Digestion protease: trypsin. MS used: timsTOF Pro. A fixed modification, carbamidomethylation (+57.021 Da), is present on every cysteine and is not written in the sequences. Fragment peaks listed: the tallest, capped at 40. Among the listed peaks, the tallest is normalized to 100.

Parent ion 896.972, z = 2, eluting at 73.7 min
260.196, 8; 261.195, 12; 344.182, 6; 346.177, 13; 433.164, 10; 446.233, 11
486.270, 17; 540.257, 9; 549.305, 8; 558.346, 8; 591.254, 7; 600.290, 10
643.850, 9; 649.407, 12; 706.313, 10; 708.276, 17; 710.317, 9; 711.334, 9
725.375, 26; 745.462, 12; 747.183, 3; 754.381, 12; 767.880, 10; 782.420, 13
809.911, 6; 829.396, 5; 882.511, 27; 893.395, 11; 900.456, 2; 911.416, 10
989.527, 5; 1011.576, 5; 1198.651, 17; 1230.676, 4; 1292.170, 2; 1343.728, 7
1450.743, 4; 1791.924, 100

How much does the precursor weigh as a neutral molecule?
Computed: 1791.929 Da. Method: (m/z − 1.00728) × 2.

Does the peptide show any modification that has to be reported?
Negative.

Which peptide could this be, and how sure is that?
TEIYGFAEHPFQLIK, probability 99%

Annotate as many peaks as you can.
- 260.196: y2
- 344.182: b3
- 486.270: int(PFQL)
- 643.850: y11^2
- 711.334: b6
- 725.375: y12^2
- 745.462: y6
- 882.511: y7
- 893.395: b8-H2O
- 911.416: b8
- 1011.576: y8

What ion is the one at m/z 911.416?
It is b8 at m/z 911.416: the first 8 residues (TEIYGFAE), charge 1+.

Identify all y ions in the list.
y2, y6, y7, y8, y11 and y12.